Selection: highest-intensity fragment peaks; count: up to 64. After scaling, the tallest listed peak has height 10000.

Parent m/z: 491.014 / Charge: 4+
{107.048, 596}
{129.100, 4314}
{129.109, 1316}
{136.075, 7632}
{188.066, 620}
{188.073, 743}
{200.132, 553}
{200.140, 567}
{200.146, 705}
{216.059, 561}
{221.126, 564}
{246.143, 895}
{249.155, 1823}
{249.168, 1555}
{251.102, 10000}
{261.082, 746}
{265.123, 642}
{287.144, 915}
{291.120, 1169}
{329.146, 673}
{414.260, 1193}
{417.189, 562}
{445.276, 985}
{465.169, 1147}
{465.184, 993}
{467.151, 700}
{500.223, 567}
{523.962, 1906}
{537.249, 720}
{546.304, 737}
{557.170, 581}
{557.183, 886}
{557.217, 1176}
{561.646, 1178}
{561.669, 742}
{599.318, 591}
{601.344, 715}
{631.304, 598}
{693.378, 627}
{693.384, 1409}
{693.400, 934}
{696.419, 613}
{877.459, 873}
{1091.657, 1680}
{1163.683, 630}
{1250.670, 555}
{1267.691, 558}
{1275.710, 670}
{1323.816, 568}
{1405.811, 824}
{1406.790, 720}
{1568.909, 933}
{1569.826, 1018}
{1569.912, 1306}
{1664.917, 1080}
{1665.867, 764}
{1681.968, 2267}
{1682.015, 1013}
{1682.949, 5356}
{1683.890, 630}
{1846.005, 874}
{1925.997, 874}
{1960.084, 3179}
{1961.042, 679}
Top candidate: DYLYNKETKLFTAKLN, probability 99%
Elemental formula: C91H141N21O27
Explained intensity: 46%
Species: Homo sapiens
Measured neutral mass: 1960.027 Da
Ion assignments: 136.075 [imm Y], 200.140 [AK internal], 246.143 [y2], 251.102 [a2], 261.082 [b2-18], 445.276 [y4], 523.962 [y13^3+], 537.249 [b4-18], 546.304 [y5], 561.646 [y14^3+], 693.400 [y6], 1250.670 [b10-18], 1275.710 [y11-17], 1406.790 [y12], 1569.826 [y13], 1664.917 [y14-18], 1665.867 [y14-17], 1682.949 [y14], 1846.005 [y15], 1961.042 [parent]

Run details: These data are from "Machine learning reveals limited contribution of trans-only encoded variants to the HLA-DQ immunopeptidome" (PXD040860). Sample source (organism): Homo sapiens. Sample conditions: run type: fraction series; strain: IHW09013; material: HLA-homozygous B lymphoblastoid cells; medium: RPMI with 15% fetal bovine serum and sodium pyruvate; extract: HLA-DQ-bound peptides (SPVL3 antibody affinity eluate); fraction: RP-HPLC fraction 22. Protease: none. The mass spectrometer was TripleTOF 5600.